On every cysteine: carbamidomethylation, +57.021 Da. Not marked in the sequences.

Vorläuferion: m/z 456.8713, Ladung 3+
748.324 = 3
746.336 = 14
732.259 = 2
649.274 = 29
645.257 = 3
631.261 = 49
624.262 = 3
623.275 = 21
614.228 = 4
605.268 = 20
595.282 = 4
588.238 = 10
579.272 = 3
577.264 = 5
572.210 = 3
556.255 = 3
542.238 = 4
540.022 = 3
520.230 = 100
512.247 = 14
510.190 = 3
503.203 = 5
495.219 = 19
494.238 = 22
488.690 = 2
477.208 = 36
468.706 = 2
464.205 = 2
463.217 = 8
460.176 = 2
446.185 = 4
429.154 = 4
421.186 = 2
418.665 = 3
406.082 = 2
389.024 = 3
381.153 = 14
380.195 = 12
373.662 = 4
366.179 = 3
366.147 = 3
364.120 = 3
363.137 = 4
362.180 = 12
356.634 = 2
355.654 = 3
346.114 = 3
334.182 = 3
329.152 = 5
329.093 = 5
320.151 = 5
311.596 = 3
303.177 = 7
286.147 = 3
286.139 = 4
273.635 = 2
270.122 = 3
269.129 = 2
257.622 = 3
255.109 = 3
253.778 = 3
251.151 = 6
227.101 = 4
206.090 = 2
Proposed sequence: EIHDQPEGCQR
Probability: 99%
Mods: only the fixed ones | Chemical formula: C54H85N19O21S | Calculated mass: 1367.5888 Da | Precursor error: +2.4 ppm | Matched intensity: 74% | Protein: Glutamine--fructose-6-phosphate aminotransferase [isomerizing] (glmS, Q9ABV2) | Location: 255-265 | Organism: Caulobacter vibrioides | Order not fixed by the main ion series: E1-H3, Q10-R11
Fragment assignments: 303.177 [y2], 463.217 [y3], 520.230 [y4], 649.274 [y5], 746.336 [y6], 373.662 [y6++], 380.195 [b3], 495.219 [b4], 623.275 [b5], 286.147 [y2-NH3], 446.185 [y3-NH3], 503.203 [y4-NH3], 631.261 [y5-H2O], 362.180 [b3-H2O], 477.208 [b4-H2O], 605.268 [b5-H2O], 595.282 [a5], 227.101 [internal-PE], 251.151 [internal-IH], 366.179 [internal-IHD], 381.153 [internal-HDQ], 494.238 [internal-IHDQ], 572.210 [internal-PEGCQ]

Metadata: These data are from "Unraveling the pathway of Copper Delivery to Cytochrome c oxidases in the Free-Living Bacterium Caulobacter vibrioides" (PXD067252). Taxonomy: Caulobacter vibrioides NA1000. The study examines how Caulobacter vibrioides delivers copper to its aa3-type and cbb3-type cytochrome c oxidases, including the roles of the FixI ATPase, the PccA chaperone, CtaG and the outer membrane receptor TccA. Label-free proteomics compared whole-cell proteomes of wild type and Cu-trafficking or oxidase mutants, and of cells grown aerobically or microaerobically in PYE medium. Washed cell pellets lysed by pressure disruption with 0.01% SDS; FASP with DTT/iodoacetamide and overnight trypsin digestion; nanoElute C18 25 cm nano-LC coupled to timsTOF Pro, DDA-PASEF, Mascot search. Sample details: strain: NA1000; material: whole cells. Cleavage enzyme: trypsin. Run on timsTOF Pro.